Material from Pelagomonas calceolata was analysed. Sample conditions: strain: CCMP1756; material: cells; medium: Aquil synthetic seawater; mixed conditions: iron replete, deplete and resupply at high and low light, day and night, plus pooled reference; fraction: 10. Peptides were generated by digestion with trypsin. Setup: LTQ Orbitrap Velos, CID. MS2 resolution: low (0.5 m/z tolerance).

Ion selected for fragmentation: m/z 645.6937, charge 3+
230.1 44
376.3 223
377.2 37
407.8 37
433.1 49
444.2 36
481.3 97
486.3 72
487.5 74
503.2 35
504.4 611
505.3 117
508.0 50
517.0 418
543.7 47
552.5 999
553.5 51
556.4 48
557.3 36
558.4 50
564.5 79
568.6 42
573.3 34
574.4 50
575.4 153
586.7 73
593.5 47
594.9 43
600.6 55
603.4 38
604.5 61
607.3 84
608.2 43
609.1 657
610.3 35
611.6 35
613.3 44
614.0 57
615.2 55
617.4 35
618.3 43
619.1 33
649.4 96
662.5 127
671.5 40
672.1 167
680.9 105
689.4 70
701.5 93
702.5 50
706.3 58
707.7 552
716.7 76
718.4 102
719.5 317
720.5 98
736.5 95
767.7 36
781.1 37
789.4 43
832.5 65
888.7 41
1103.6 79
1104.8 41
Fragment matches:
376.3  y1+ +K[TMT6plex]
504.4  y2+ +Q
575.4  y3+ +A
662.5  y4+ +S
719.5  y5+ +G
832.5  y6+ +I
486.3  b3+ +[TMT6plex]-QGA
649.4  b4+ +Y
736.5  b5+ +S
481.3  b7++ +PQ
517.0  b8++ +A
1103.6  b9+ +A
609.1  b10++ +I
680.9  b12++ +GS
558.4  y3-NH3+
701.5  y5-H2O+
718.4  b5-H2O+
672.1  b12-H2O++
707.7  b13-H2O++
377.2  y1+ iso1
505.3  y2+ iso1
720.5  y5+ iso1
1104.8  b9+ iso1
Best hit: [TMT6plex]-QGAYSPQAAIGSAQK[TMT6plex]
Probability: 0.99
Other contenders: nothing close
Share of listed intensity explained: 60%; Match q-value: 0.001; Organism: Pelagomonas calceolata; Measured neutral mass: 1934.059 Da